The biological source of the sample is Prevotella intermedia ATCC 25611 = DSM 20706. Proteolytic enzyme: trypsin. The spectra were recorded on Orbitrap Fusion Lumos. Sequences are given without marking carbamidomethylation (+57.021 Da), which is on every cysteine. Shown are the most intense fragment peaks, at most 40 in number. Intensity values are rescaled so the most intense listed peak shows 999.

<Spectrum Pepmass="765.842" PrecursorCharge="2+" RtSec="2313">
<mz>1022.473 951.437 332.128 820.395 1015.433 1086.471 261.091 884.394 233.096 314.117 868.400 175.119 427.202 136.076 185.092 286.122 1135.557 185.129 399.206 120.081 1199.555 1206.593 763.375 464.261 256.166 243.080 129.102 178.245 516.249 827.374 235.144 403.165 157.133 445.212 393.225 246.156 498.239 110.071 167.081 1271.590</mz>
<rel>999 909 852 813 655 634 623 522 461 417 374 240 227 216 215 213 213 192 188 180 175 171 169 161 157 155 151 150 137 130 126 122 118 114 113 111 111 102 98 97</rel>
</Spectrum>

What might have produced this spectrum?
1. EMALAMGSEM[+15.9949]AFAR	high, 98%

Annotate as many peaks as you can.
immonium F 120.08
internal AL-28 157.13
y1 175.12
internal AL 185.13
a2 233.10
b2-18 243.08
y2 246.16
internal ALA 256.17
b2 261.09
b3-18 314.12
b3 332.13
y3 393.23
b4-18 427.20
b4 445.21
y4 464.26
b5-18 498.24
b5 516.25
y7-64 763.38
y8-64 820.40
y7 827.37
y8 884.39
y9-64 951.44
y9 1015.43
y10-64 1022.47
y10 1086.47
y11-64 1135.56
y11 1199.56
y12-64 1206.59